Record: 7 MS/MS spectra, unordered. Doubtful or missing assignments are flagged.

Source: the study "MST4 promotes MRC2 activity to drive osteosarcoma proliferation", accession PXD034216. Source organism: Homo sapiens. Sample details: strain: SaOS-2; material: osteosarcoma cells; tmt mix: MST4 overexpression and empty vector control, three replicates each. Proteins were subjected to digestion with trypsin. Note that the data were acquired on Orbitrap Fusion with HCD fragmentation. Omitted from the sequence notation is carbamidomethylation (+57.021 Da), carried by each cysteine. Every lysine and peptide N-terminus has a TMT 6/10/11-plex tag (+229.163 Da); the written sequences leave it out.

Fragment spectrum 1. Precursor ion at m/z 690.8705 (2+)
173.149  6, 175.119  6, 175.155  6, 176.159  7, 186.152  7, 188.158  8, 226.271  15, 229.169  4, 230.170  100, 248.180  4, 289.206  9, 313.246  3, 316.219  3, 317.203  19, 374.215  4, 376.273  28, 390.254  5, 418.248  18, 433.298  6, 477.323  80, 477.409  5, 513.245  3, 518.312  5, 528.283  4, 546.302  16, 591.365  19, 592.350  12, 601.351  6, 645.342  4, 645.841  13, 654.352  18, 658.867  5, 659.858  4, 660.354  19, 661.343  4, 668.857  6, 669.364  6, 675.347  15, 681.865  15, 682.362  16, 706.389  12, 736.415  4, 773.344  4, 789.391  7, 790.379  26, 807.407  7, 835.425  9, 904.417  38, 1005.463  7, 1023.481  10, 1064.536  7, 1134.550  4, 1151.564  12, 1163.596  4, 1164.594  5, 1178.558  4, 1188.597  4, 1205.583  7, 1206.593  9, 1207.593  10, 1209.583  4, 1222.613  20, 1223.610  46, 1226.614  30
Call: STQENN[Deamidated]TK (prob. 90%) / STQEN[Deamidated]NTK (prob. 10%)
Localization is not certain.
Monoisotopic mass: 1379.7298 Da | Intensity explained: 51% | Cleavages seen: 7 of 7 | Protein match: Nucleolysin TIAR (TIAL1, Q01085) | Order taken from the database: none
Assignments, assuming the first:
ion	m/z
y1 +K	376.273
y2 +T	477.323
y3 +N[Deamidated]	592.350
y4 +N	706.389
y5 +E	835.425
y7 +TQ	1064.536
b1 +S	317.203
b2 +T	418.248
b3 +Q	546.302
b4 +E	675.347
b5 +N	789.391
b6 +N[Deamidated]	904.417
b7 +T	1005.463
a1	289.206
a2	390.254
a3	518.312
parent-18^2	681.865
parent-17^2	682.362
whole tag	230.170

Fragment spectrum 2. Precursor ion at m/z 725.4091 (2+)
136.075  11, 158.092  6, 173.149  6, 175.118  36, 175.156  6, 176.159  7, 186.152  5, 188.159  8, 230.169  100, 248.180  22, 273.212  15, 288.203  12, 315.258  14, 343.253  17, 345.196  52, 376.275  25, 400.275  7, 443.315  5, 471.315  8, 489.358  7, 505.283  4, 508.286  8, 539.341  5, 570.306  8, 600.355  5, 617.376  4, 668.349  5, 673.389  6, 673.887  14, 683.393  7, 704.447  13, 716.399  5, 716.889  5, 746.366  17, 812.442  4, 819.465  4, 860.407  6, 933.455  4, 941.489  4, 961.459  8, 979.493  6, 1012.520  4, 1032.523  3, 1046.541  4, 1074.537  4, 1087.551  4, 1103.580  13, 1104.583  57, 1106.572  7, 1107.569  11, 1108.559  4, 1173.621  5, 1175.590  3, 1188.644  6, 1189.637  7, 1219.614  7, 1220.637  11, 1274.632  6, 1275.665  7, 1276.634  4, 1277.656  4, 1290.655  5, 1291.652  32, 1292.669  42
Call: LGACN[Deamidated]NTLK (prob. 99%)
Monoisotopic mass: 1448.8063 Da | Intensity explained: 36% | Cleavages seen: 8 of 8 | Protein match: Antithrombin-III (SERPINC1, P41361) | Order taken from the database: none
Assignments:
ion	m/z
y1 +K	376.275
y2 +L	489.358
y4 +NT	704.447
y5 +N[Deamidated]	819.465
y6 +C	979.493
y8 +GA	1107.569
b1 +L	343.253
b2 +G	400.275
b3 +A	471.315
b5 +CN[Deamidated]	746.366
b6 +N	860.407
b7 +T	961.459
b8 +L	1074.537
y7-18	1032.523
a1	315.258
a3	443.315
a8	1046.541
parent-18^2	716.399
parent-17^2	716.889
whole tag	230.169

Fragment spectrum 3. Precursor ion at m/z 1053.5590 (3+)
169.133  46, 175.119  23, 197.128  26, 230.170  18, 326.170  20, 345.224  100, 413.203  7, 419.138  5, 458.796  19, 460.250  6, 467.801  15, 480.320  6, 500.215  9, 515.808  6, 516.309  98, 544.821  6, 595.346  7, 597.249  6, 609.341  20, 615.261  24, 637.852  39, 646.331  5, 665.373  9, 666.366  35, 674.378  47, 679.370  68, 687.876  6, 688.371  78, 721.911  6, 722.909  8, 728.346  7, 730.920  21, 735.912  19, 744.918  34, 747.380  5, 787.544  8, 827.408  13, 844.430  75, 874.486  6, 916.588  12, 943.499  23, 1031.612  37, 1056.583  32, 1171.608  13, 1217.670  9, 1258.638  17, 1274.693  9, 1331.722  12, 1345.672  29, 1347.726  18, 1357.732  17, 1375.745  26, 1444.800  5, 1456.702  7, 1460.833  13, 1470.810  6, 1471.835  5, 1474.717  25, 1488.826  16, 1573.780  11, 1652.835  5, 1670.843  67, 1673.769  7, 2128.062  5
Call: TKVEN[Deamidated]GEGTIPVESSDIVPTWDGIR (prob. 99%)
Monoisotopic mass: 3157.6549 Da | Intensity explained: 83% | Cleavages seen: 21 of 24 | Protein match: Double-stranded RNA-specific adenosine deaminase (ADAR, P55265) | Order taken from the database: T1-V3, G23-I24
Assignments:
ion	m/z
y1 +R	175.119
y3 +GI	345.224
y4 +D	460.250
y5 +W	646.331
y6 +T	747.380
y7 +P	844.430
y8 +V	943.499
y9 +I	1056.583
y10 +D	1171.608
y11 +S	1258.638
y12 +S	1345.672
y13 +E	1474.717
y14 +V	1573.780
y15 +P	1670.843
y20	2128.062
b3 +TKV	787.544
b4 +E	916.588
b4^2	458.796
b5 +N[Deamidated]	1031.612
b5^2	516.309
b6^2 +G	544.821
b7 +E	1217.670
b7^2	609.341
b8 +G	1274.693
b8^2	637.852
b9 +T	1375.745
b9^2	688.371
b10 +I	1488.826
b10^2	744.918
y7-17	827.408
y13-18	1456.702
y15-18	1652.835
b9-18	1357.732
b9-18^2	679.370
b10-18	1470.810
b10-18^2	735.912
a10	1460.833
int. PV-28	169.133
int. PV	197.128
int. PVE	326.170
int. PVES	413.203
int. ESSD	419.138
int. PTWD	500.215
int. PVESSD	615.261
whole tag	230.170

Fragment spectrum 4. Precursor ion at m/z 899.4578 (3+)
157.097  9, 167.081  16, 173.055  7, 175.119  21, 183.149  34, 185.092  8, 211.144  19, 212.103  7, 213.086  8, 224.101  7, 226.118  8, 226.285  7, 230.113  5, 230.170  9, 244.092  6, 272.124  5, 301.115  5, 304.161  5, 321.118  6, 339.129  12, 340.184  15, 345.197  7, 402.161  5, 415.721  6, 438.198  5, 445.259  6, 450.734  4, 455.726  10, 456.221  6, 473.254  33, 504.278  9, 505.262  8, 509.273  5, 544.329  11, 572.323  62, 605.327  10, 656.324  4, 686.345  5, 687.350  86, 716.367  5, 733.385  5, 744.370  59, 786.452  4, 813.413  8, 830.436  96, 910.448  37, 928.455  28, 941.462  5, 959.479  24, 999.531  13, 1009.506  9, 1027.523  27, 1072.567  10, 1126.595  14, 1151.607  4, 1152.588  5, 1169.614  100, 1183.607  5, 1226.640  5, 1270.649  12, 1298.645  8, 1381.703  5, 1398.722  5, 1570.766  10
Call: DGAVN[Deamidated]GPSVVGDQTPIEPQTSIER (prob. 99%)
Monoisotopic mass: 2695.3504 Da | Intensity explained: 90% | Cleavages seen: 19 of 23 | Protein match: Nuclear autoantigenic sperm protein (NASP, P49321) | Order taken from the database: G2-A3, P7-S8, Q13-T14, S21-I22
Assignments:
ion	m/z
y1 +R	175.119
y2 +E	304.161
y4 +SI	504.278
y5 +T	605.327
y6 +Q	733.385
y7 +P	830.436
y7^2	415.721
y8 +E	959.479
y9 +I	1072.567
y10 +P	1169.614
y12 +QT	1398.722
y14 +GD	1570.766
b1 +D	345.197
b3 +GA	473.254
b4 +V	572.323
b5 +N[Deamidated]	687.350
b6 +G	744.370
b8 +PS	928.455
b9 +V	1027.523
b10 +V	1126.595
b11 +G	1183.607
b12 +D	1298.645
y7-17	813.413
y8-18	941.462
y10-18	1151.607
y10-17	1152.588
y12-17	1381.703
b8-18	910.448
b9-18	1009.506
a3	445.259
a4	544.329
a9	999.531
a12	1270.649
int. VG	157.097
int. PS-18	167.081
int. N[Deamidated]G	173.055
int. PI-28	183.149
int. PS	185.092
int. PI	211.144
int. QT-18	212.103
int. PQ	226.118
int. QT	230.113
int. DQ	244.092
int. VN[Deamidated]G	272.124
int. GDQ	301.115
int. PIE	340.184
int. GDQT	402.161
int. PQTSIE	656.324
whole tag	230.170

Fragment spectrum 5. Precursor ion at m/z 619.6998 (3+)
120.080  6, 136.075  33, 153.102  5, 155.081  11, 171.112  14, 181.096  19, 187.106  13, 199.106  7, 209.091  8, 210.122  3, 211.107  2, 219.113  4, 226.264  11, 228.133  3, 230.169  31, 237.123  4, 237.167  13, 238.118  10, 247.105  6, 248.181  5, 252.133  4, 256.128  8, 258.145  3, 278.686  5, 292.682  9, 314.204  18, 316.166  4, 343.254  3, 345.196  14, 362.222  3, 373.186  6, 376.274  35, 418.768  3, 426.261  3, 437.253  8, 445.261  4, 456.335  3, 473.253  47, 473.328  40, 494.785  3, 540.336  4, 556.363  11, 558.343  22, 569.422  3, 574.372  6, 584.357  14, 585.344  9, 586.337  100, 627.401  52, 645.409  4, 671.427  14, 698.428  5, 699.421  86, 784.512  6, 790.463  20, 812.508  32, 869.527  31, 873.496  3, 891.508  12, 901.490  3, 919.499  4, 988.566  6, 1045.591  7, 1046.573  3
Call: unknown

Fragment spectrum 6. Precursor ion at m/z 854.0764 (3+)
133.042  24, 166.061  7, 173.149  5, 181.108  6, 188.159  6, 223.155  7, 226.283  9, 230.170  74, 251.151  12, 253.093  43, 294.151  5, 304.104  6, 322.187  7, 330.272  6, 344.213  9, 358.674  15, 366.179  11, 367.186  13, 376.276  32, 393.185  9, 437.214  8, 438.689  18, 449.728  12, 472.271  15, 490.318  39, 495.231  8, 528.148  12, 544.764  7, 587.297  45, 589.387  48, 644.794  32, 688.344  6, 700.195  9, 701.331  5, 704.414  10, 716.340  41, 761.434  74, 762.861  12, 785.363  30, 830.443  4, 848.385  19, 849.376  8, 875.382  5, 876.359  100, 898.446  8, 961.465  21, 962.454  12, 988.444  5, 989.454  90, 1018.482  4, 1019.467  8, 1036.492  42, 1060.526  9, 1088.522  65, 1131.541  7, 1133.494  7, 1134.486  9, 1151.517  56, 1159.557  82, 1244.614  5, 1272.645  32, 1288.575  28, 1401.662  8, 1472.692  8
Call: NQDECIVALHDCN[Deamidated]GDVNK (prob. 99%)
Monoisotopic mass: 2559.2099 Da | Intensity explained: 75% | Cleavages seen: 15 of 17 | Protein match: Ubiquitin-associated protein 2 (UBAP2, Q5T6F2) | Order taken from the database: C5-I6, C12-N13
Assignments:
ion	m/z
y1 +K	376.276
y2 +N	490.318
y3 +V	589.387
y4 +D	704.414
y5 +G	761.434
y7 +CN[Deamidated]	1036.492
y8 +D	1151.517
y9 +H	1288.575
y9^2	644.794
y10 +L	1401.662
y10^2	701.331
y11 +A	1472.692
b1 +N	344.213
b2 +Q	472.271
b3 +D	587.297
b4 +E	716.340
b6 +CI	989.454
b7 +V	1088.522
b8 +A	1159.557
b9 +L	1272.645
b11^2 +HD	762.861
y7-18	1018.482
y7-17	1019.467
y8-17	1134.486
a4	688.344
a6	961.465
a7	1060.526
int. LH-28	223.155
int. LH	251.151
int. HD	253.093
int. ALH	322.187
int. LHD	366.179
int. ALHD	437.214
int. HDCN[Deamidated]	528.148
C(cam) immonium	133.042
whole tag	230.170

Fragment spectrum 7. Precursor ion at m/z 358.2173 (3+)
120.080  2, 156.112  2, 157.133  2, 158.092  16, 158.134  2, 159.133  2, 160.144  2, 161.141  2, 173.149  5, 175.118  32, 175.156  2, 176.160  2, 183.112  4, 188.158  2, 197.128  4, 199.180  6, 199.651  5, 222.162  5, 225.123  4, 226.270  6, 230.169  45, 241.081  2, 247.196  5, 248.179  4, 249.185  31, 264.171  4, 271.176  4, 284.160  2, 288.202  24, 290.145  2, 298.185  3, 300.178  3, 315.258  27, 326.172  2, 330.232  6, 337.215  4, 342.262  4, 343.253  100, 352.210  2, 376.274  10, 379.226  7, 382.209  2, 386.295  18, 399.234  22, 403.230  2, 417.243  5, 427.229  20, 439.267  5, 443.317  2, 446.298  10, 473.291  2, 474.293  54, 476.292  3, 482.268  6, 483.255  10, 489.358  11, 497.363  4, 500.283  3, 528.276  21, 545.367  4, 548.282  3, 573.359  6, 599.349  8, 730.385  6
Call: LMVT[Dehydrated]EIR (prob. 75%) / LMVTE[Dehydrated]IR (prob. 15%)
Localization is not certain.
Protein match: WD repeat and FYVE domain-containing protein 3 (WDFY3, Q8IZQ1)
Assignments, assuming the first:
ion	m/z
y1 +R	175.118
y2 +I	288.202
y3 +E	417.243
y4 +T[Dehydrated]	500.283
y5 +V	599.349
y5^2	300.178
y6 +M	730.385
b1 +L	343.253
b2 +M	474.293
b3 +V	573.359
y1-17	158.092
y2-17	271.176
y3-18	399.234
y4-18	482.268
y4-17	483.255
a1	315.258
a2	446.298
a3	545.367
parent-18^3	352.210
int. VT[Dehydrated]	183.112
int. T[Dehydrated]EI	326.172
whole tag	230.169